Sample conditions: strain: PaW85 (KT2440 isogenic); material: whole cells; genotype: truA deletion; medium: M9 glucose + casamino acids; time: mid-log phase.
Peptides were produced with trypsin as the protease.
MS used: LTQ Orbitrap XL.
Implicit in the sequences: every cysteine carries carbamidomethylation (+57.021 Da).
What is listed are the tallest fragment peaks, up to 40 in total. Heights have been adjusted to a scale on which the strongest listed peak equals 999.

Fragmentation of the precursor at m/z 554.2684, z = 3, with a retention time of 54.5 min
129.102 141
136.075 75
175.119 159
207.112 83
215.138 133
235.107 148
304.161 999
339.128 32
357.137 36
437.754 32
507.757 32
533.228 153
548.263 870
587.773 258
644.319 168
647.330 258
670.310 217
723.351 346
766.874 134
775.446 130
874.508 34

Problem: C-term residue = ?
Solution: Arginine, R.

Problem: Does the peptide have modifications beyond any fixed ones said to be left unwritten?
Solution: Modifications to report: none.

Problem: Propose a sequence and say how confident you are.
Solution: QSGTLERNELNDER
Confidence: firm

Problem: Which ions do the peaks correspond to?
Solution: 175.119 = y1 | 215.138 = int(TL) | 304.161 = y2 | 357.137 = b4-NH3 | 533.228 = y4 | 548.263 = prec-H2O^3+ | 587.773 = y9^2+ | 644.319 = y10^2+ | 670.310 = b12-H2O^2+ | 723.351 = y12^2+ | 766.874 = y13^2+